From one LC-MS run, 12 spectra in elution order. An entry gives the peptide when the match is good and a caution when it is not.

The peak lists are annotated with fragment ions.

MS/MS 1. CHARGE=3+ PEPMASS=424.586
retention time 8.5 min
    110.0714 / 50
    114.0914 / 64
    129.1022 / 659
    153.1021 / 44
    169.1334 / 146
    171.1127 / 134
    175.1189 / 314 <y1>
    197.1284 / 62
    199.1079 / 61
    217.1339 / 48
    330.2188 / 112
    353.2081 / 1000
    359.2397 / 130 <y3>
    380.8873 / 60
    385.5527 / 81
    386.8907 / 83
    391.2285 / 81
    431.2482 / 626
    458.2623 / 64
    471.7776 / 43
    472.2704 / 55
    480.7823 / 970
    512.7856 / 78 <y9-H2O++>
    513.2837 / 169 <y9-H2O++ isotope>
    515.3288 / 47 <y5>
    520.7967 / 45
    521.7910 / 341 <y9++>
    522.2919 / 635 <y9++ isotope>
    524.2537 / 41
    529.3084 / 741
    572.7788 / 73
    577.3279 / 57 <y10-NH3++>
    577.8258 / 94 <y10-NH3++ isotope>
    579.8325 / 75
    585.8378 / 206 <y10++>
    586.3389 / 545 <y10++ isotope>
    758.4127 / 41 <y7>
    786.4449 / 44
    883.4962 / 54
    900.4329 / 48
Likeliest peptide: VKQRENGVALR as its M+2 isotope
Probability: 99%
Other contenders: none in contention
Formula: C53H96N20O16; Source protein: 4'-phosphopantetheine phosphatase (PANK4, Q9NVE7); Protein positions: 526-536; Measured neutral mass: 1270.736 Da (M+2 peak); Order not shown by the fragments: Q3-R4, E5-N6, G7-V8, A9-L10

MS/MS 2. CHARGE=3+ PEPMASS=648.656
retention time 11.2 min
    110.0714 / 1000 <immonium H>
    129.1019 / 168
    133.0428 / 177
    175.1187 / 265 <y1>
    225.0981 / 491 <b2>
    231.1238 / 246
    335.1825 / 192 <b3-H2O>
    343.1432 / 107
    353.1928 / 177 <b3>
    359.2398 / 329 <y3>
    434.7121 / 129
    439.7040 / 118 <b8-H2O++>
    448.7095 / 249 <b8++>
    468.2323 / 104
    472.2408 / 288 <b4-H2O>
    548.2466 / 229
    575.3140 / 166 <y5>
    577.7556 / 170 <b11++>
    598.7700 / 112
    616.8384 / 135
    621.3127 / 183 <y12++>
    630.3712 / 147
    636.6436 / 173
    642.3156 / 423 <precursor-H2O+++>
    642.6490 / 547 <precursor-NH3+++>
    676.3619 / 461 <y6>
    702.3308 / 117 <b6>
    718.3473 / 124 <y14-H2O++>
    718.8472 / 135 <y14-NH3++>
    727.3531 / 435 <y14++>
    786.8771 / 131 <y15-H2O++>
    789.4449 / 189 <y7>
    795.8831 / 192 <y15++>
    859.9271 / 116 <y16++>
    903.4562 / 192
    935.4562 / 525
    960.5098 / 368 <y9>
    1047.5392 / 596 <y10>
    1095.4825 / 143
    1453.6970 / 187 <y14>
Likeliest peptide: HSKHPDGHSGNLTTDALR as its M+1 isotope
Probability: 99%
Other contenders: none in contention
Formula: C80H127N29O28; Source protein: cGMP-dependent protein kinase 2 (PRKG2, Q13237); Protein positions: 10-27; Measured neutral mass: 1942.946 Da (M+1 peak); Order not shown by the fragments: H1-S2, P5-D6, G7-H8, G10-N11, T14-D15, A16-L17

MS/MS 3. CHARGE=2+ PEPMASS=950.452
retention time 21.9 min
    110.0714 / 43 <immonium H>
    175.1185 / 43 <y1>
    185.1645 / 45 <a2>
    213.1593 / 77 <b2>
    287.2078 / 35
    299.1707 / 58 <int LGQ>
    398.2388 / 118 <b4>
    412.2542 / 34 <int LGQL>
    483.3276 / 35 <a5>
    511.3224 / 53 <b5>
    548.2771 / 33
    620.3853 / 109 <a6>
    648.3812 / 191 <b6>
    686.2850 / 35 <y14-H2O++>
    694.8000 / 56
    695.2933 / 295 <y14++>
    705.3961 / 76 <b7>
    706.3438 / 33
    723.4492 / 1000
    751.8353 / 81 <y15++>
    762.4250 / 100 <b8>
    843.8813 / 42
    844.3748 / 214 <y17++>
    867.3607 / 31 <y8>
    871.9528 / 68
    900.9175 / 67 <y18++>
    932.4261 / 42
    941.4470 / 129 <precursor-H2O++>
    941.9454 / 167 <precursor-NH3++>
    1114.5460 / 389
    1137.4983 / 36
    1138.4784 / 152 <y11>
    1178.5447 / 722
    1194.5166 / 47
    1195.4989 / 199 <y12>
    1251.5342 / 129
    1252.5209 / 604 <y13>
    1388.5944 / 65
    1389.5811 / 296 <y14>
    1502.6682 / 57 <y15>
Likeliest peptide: VLGQLHGGPSSC(cam)SATGTN(deam)R
Probability: 40%
Other contenders: anything else (confidence 60%)
Measured neutral mass: 1898.889 Da

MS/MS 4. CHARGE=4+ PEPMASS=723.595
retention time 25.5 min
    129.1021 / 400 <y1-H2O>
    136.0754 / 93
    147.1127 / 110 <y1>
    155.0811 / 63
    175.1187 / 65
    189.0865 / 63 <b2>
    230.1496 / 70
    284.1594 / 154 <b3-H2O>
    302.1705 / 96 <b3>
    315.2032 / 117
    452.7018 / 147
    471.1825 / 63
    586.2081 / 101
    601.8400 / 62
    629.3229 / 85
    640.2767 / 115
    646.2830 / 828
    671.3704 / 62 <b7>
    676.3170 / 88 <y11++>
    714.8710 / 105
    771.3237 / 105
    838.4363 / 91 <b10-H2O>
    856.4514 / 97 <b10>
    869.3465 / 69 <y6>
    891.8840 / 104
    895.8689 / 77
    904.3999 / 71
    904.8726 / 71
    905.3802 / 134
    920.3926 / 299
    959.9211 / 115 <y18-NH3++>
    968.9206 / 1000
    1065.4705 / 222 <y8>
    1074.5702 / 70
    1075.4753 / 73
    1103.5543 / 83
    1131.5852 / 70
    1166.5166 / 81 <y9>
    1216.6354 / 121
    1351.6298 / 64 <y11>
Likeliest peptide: TSIVQAAAGGVPGGGSNN(deam)GKTPVC(cam)HQC(cam)HK as its M+1 isotope
Probability: 80%
Other contenders: TSIVQAAAGGVPGGGSN(deam)NGKTPVC(cam)HQC(cam)HK as its M+1 isotope (confidence 10%)
Source protein: PDZ and LIM domain protein 7 (PDLIM7, Q9NR12); Protein positions: 259-287; Measured neutral mass: 2890.351 Da (M+1 peak)

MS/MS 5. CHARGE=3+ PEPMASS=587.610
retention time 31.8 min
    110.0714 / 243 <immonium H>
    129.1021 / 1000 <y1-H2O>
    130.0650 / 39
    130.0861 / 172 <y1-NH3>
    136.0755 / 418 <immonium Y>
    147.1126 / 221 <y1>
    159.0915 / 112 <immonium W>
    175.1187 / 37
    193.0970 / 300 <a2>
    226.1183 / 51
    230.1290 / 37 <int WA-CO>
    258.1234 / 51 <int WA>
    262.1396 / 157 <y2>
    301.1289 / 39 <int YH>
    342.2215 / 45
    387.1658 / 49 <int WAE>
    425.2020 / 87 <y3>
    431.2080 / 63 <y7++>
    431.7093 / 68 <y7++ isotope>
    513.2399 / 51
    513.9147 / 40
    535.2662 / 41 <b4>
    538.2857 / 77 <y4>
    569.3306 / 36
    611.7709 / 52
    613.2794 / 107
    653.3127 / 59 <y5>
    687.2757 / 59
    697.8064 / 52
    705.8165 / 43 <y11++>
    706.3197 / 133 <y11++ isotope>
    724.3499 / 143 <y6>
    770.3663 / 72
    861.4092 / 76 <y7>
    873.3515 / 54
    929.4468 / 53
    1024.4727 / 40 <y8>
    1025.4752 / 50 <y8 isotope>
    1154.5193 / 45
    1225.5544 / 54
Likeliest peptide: GYKWAEYHADIYDK as its M+2 isotope
Probability: 99%
Other contenders: none in contention
Formula: C83H111N19O24; Source protein: 14 kDa phosphohistidine phosphatase (PHPT1, Q9NRX4); Protein positions: 46-59; Measured neutral mass: 1759.808 Da (M+2 peak); Order not shown by the fragments: G1-K3, A5-E6

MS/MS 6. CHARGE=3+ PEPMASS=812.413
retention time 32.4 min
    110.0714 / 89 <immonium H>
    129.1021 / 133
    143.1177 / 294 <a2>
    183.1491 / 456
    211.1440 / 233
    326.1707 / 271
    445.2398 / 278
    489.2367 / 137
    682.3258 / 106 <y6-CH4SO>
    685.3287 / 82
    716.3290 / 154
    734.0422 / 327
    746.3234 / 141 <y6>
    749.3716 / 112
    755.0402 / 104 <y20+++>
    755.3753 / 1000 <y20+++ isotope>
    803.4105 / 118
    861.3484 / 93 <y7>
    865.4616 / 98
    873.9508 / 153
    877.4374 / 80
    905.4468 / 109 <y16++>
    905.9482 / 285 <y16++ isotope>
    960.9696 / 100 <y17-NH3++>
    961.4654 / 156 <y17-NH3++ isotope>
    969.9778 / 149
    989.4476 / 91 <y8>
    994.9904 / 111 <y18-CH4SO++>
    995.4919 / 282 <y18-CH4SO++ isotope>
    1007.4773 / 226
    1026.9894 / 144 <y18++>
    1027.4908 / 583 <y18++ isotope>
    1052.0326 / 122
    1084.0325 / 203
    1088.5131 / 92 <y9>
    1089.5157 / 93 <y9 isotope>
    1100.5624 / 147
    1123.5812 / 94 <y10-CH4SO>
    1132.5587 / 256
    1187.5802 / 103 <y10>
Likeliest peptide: GIPLDQGSELHVVVKDHETM(ox)GR as its M+2 isotope
Probability: 80%
Other contenders: GIPLDQ(deam)GSELHVVVKDHETM(ox)GR as its M+1 isotope (confidence 5%)
Source protein: Dysferlin (DYSF, O75923); Protein positions: 56-77; Measured neutral mass: 2434.217 Da (M+2 peak)

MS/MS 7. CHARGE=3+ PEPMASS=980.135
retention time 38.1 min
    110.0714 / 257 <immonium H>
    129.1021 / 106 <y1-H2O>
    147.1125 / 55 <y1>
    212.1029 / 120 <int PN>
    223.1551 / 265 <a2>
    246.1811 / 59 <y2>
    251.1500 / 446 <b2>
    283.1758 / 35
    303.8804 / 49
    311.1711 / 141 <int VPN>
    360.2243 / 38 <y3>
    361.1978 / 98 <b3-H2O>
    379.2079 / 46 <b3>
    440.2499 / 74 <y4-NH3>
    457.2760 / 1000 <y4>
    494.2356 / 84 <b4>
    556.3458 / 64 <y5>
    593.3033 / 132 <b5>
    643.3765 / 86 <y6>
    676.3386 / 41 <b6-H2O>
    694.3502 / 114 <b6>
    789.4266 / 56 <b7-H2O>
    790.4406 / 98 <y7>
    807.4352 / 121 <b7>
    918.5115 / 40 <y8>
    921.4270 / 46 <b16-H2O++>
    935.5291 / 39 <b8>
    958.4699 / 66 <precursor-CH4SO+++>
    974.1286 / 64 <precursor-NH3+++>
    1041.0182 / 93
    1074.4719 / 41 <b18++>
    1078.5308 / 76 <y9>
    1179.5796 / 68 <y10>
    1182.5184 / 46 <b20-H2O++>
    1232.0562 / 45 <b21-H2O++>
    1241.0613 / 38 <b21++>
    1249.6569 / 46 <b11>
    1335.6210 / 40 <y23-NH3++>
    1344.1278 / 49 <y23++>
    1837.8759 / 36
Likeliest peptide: HLQDVTLKEGQTC(cam)TM(ox)TC(cam)QFSVPNVK as its M+1 isotope
Probability: 99%
Other contenders: none in contention
Formula: C123H201N35O42S3; Source protein: Titin (TTN, Q8WZ42); Protein positions: 9677-9701; Measured neutral mass: 2937.383 Da (M+1 peak); Order not shown by the fragments: H1-L2, E9-Q11, T12-M15

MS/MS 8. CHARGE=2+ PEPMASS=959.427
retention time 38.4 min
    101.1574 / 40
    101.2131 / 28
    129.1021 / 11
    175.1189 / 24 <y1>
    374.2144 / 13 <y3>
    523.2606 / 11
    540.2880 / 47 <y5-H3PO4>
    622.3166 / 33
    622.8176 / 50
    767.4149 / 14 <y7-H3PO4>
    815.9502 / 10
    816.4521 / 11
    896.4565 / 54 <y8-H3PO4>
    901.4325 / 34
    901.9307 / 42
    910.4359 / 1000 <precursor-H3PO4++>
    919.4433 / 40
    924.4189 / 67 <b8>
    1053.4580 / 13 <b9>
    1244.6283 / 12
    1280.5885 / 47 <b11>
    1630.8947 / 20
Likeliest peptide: AFTGREFDELNPS(ph)AQR
Probability: 90%
Other contenders: none in contention
Formula: C79H121N24O30P; Source protein: Sarcoplasmic/endoplasmic reticulum calcium ATPase 2 (ATP2A2, P16615); Protein positions: 651-666; Measured neutral mass: 1916.839 Da; Order not shown by the fragments: A1-D8, L10-N11, P12-S13, A14-Q15

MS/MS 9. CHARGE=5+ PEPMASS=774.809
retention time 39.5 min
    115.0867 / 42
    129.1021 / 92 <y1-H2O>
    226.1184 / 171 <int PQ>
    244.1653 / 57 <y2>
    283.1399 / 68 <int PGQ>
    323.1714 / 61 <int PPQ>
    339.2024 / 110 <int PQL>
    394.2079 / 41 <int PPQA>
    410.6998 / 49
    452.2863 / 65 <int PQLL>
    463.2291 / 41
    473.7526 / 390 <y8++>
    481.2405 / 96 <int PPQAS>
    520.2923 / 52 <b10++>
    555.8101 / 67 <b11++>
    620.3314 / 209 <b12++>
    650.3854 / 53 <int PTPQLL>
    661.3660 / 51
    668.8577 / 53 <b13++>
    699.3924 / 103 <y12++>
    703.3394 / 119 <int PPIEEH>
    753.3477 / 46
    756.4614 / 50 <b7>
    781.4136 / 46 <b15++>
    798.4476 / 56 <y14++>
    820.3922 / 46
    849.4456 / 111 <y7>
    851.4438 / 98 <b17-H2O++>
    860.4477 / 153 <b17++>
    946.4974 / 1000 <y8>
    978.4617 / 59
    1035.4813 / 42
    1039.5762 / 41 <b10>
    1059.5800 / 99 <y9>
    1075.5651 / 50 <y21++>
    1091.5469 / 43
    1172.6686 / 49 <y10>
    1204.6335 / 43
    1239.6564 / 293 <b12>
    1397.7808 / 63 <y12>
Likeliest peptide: LKVKEASPADAEPPQASPGQGAGSPTPQLLPPIEEHPK as its M+1 isotope
Probability: 90%
Other contenders: none in contention
Formula: C171H274N46O56; Source protein: Myosin-binding protein H-like (MYBPHL, A2RUH7); Protein positions: 15-52; Measured neutral mass: 3869.009 Da (M+1 peak); Order not shown by the fragments: L1-S7, P8-D10, P14-Q15, A16-S17, P18-S24, P25-T26, P27-Q28, P32-H36, P37-K38

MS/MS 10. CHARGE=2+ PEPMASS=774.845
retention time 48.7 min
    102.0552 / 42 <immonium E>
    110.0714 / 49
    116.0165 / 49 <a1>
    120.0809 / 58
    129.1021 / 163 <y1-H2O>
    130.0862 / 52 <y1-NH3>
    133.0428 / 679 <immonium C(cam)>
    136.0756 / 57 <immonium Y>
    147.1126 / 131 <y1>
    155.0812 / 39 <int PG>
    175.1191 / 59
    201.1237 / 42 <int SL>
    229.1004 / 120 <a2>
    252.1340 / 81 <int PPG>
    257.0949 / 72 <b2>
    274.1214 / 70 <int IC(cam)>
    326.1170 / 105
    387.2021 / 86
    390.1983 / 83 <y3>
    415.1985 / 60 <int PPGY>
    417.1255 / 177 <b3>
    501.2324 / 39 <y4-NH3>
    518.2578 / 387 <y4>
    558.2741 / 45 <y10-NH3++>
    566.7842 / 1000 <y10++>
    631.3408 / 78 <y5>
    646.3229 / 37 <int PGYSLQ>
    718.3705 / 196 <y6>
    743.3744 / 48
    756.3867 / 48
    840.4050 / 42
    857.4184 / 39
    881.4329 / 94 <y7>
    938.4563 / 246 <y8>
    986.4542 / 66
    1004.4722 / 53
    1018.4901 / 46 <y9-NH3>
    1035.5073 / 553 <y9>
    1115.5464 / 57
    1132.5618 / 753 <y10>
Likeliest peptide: C(pyrocam)IC(cam)PPGYSLQNEK
Probability: 75%
Other contenders: anything else (confidence 25%)
Measured neutral mass: 1547.675 Da

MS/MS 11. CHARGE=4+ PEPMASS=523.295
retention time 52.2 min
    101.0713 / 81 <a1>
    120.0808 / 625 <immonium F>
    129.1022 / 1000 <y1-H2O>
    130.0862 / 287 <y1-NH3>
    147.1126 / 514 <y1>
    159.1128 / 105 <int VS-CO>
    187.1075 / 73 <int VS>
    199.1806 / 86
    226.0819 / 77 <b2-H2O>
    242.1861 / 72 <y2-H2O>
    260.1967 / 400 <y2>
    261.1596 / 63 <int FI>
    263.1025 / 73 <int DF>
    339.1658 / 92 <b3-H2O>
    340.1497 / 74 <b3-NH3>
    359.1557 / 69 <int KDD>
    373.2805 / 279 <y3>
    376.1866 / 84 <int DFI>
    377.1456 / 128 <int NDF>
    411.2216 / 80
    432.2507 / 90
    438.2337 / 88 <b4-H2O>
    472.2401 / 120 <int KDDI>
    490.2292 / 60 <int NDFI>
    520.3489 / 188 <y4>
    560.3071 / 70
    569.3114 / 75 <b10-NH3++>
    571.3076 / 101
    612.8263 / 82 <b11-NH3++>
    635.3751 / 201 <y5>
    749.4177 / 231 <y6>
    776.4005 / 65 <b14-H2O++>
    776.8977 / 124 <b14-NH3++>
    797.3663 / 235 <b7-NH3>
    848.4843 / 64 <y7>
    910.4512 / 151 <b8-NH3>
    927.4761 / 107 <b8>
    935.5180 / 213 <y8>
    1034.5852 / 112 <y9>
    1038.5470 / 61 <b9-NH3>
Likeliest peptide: QDLVKDDIKVSVNDFIIK as its M+1 isotope
Probability: 99%
Other contenders: none in contention
Formula: C94H157N23O30; Source protein: Pyruvate dehydrogenase protein X component, mitochondrial (PDHX, O00330); Protein positions: 317-334; Measured neutral mass: 2089.151 Da (M+1 peak); Order not shown by the fragments: Q1-I8

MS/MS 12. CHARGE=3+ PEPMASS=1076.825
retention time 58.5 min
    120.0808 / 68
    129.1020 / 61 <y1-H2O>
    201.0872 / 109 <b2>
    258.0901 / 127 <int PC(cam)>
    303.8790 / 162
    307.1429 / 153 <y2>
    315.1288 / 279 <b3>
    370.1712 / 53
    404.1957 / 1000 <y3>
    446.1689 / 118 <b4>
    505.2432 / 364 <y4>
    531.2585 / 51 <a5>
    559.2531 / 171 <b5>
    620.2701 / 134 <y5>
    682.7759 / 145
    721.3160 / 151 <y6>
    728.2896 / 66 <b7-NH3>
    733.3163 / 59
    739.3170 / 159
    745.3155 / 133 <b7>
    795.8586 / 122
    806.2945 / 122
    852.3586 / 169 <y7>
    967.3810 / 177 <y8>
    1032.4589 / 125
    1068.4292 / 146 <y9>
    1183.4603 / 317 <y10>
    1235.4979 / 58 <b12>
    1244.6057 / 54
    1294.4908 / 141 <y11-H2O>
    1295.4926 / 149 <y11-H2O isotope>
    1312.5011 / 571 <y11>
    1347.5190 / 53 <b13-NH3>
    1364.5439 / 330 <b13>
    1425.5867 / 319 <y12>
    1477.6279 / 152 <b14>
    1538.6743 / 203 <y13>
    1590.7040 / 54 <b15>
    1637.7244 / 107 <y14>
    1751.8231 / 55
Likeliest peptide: AENMLGESTC(cam)AAELLVLLEDTDMTDTPC(cam)K as its M+1 isotope
Probability: 99%
Other contenders: none in contention
Formula: C132H219N33O52S4; Source protein: Titin (TTN, Q8WZ42); Protein positions: 3696-3724; Measured neutral mass: 3227.453 Da (M+1 peak); Order not shown by the fragments: A1-E2, G6-E7, S8-A12, C28-K29

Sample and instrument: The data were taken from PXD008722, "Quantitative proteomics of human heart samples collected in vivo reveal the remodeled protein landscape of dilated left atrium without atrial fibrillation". The sample was prepared from Homo sapiens. Recorded for this sample: material: right atrium biopsy; clinical group: mitral valve regurgitation; fraction: 11. Digest: trypsin. Precursors were fragmented using HCD; instrument: Q Exactive.